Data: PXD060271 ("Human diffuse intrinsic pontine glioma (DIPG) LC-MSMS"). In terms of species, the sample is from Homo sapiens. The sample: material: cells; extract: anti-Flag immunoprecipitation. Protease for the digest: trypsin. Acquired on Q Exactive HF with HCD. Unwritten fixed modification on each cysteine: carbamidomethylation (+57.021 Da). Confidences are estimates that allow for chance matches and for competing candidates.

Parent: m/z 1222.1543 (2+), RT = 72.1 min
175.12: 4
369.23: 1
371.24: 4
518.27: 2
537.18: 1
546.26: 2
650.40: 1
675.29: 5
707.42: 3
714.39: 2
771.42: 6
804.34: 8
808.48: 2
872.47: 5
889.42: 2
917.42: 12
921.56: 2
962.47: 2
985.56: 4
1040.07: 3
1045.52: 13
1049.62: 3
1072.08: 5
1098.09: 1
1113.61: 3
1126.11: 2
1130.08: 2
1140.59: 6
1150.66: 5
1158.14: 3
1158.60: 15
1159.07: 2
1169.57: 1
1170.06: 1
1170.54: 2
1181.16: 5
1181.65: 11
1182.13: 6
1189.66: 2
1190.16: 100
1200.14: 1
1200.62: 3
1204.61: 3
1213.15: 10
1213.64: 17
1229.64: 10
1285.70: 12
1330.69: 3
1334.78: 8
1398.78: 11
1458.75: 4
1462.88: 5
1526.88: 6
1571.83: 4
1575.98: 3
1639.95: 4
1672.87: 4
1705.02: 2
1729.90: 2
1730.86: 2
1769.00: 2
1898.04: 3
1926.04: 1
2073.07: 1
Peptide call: KGDSSAEELKLATQLTGPVM[Oxidation]PVR - 99%
Modifications: oxidation on M20; Chemical formula: C104H179N29O36S; Calculated mass: 2442.2788 Da; Mass error: +6.2 ppm; Matched intensity: 83%; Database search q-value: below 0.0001; Protein: Large ribosomal subunit protein eL13 (RPL13, P26373); Position in protein: 136-158; Organism: Homo sapiens; Order not shown by the fragments: K1-D3, S4-A6, P18-V19, P21-V22
Assigned peaks: precursor-64^2 at 1190.16, precursor-17^2 at 1213.64, b11 at 1158.60, b10 at 1045.52, y12 at 1285.70, b9 at 917.42, y13 at 1398.78, precursor-18^2 at 1213.15, b12 at 1229.64, y13-64 at 1334.78, b8 at 804.34, b11-18 at 1140.59, y14 at 1526.88, y7 at 771.42, y11-64 at 1150.66, b7 at 675.29, y8 at 872.47, y14-64 at 1462.88, y20^2 at 1072.08, b15 at 1571.83, y3 at 371.24, b16 at 1672.87, y15 at 1639.95, y9 at 985.56, b14 at 1458.75, y1 at 175.12, b13 at 1330.69, y10 at 1113.61, y17 at 1898.04, y7-64 at 707.42, y6 at 714.39, y9-64 at 921.56, y16 at 1769.00, b17 at 1729.90, b6 at 546.26, a9 at 889.42, y4 at 518.27, y6-64 at 650.40, b19 at 1926.04, b20 at 2073.07